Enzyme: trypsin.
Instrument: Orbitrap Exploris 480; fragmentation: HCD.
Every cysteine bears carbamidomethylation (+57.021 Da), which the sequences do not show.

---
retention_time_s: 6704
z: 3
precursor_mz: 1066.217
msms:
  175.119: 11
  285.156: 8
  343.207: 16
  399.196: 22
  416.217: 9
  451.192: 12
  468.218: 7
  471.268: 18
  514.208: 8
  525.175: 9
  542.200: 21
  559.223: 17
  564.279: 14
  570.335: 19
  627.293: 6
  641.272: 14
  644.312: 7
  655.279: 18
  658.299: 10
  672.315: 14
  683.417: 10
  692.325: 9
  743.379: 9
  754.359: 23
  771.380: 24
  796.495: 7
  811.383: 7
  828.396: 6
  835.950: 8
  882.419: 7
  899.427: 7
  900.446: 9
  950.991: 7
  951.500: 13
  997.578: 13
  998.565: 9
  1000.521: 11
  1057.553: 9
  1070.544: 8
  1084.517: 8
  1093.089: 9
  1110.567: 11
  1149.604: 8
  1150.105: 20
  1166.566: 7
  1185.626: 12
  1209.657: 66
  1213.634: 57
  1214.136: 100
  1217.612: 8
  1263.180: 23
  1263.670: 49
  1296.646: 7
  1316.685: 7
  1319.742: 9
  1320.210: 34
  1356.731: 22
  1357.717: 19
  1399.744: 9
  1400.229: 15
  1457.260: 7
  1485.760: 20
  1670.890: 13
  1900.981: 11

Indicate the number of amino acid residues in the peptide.
31 residues.

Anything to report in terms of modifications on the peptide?
Modifications to report: none.

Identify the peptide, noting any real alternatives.
- IGNNCLVGANALVTEGKEFPDNSLIVGAPAR - 99%

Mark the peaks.
175.119: y1
285.156: b3
343.207: y3
399.196: b4
471.268: y5
542.200: b5-NH3
559.223: b5
570.335: y6
644.312: a6
655.279: b6-NH3
672.315: b6
683.417: y7
743.379: y14++
754.359: b7-NH3
771.380: b7
796.495: y8
811.383: b8-NH3
828.396: b8
835.950: y16++
882.419: b9-NH3
899.427: b9
950.991: y18++
951.500: y18++ M+1
997.578: y10
1000.521: y19++
1084.517: b11
1149.604: y22++
1150.105: y22++ M+1
1209.657: y12
1213.634: y24++
1214.136: y24++ M+1
1263.180: y25++
1356.731: y13
1399.744: y27++
1485.760: y14
1670.890: y16
1900.981: y18

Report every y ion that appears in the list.
y1, y3, y5, y6, y7, y8, y10, y12, y13, y14, y16, y18, y19, y22, y24, y25 and y27.

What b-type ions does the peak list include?
b3, b4, b5, b6, b7, b8, b9 and b11.